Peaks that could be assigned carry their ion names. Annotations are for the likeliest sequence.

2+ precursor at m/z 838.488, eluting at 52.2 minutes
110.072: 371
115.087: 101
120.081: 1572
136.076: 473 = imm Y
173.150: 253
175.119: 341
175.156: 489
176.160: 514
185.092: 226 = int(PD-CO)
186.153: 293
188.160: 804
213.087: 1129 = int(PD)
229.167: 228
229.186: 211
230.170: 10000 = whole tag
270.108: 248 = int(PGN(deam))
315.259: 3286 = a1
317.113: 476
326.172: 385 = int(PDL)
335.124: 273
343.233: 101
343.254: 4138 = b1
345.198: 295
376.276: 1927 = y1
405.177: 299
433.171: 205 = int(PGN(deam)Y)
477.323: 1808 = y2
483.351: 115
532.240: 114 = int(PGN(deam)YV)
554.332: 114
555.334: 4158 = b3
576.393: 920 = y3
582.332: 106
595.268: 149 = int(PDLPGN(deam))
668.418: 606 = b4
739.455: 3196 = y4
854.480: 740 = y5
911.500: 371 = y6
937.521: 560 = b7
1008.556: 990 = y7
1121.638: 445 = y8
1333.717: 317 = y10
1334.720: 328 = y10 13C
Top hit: (tmt)-LPDLPGN(deam)YVTK(tmt)
Chance of being right: 99%
Calculated mass: 1674.9598 Da
Cleavages seen: 9 of 10
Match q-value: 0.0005
Source protein: Pregnancy zone protein (Pzp, Q61838)
Location: 1323-1333
Precursor neutral mass: 1674.961 Da

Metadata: The origin of the sample is Mus musculus. Sample conditions: strain: C57BL/6 background; material: tibialis anterior muscle; health: mixed: healthy and Duchenne muscular dystrophy models; time: 80 weeks of age; multiplexed genotypes: wild type, mdx, mdx52 (3 mice each); fraction: IEF fraction 13. Digestion was done with trypsin. Fragmentation by HCD; spectra measured on Q Exactive.